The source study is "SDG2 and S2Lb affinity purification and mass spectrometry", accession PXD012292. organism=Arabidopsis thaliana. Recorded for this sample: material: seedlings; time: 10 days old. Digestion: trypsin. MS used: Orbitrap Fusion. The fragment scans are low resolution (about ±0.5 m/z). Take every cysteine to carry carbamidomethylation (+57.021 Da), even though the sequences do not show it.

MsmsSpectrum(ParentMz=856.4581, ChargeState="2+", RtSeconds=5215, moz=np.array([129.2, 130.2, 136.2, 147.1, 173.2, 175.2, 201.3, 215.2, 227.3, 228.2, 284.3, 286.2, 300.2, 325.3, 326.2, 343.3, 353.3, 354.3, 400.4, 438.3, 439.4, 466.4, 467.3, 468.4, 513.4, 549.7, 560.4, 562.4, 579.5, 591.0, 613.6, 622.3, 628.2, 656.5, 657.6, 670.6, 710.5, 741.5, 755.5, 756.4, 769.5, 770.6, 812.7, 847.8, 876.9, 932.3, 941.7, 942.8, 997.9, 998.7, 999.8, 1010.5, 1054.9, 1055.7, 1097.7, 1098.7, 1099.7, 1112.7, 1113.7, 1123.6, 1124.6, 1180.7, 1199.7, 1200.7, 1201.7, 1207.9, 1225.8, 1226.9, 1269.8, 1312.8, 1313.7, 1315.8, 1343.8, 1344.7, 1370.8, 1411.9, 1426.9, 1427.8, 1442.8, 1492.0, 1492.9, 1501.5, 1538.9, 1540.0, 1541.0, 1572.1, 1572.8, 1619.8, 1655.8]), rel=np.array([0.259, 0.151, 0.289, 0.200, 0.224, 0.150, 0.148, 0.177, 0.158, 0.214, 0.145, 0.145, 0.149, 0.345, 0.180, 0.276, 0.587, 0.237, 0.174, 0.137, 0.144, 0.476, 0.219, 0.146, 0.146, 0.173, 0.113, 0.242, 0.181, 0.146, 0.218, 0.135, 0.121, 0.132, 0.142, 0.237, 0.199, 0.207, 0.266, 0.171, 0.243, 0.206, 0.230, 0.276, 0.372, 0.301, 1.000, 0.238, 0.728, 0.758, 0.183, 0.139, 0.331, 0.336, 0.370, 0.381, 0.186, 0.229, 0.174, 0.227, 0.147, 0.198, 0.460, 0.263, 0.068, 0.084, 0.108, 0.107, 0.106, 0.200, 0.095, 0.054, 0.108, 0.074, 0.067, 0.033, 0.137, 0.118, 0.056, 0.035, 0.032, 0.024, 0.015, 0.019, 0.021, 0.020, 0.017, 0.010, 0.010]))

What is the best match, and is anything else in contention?
TALNLSGTMLGFYPVK 0.99

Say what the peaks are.
147.1 y1, 343.3 y3, 710.5 y6, 1055.7 y9, 1112.7 y10, 1199.7 y11, 1312.8 y12, 1426.9 y13, 1540.0 y14, 173.2 b2, 286.2 b3, 400.4 b4, 513.4 b5, 129.2 y1-18, 228.2 y2-18, 325.3 y3-18, 741.5 b8-17, 847.8 precursor-18^2+, 136.2 immonium Y, 1113.7 y10 isotope, 1200.7 y11 isotope, 1313.7 y12 isotope, 1427.8 y13 isotope, 1541.0 y14 isotope

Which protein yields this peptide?
Polyadenylate-binding protein-interacting protein 11 (CID11, Q9LPI5), residues 227 to 242 (other genes whose proteins hold it: 5).

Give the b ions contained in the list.
b2, b3, b4 and b5.

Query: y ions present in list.
y1, y3, y6, y9, y10, y11, y12, y13 and y14.

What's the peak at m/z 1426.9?
You are looking at y13 at m/z 1426.9, which corresponds to the last 13 residues (NLSGTMLGFYPVK), charge 1+.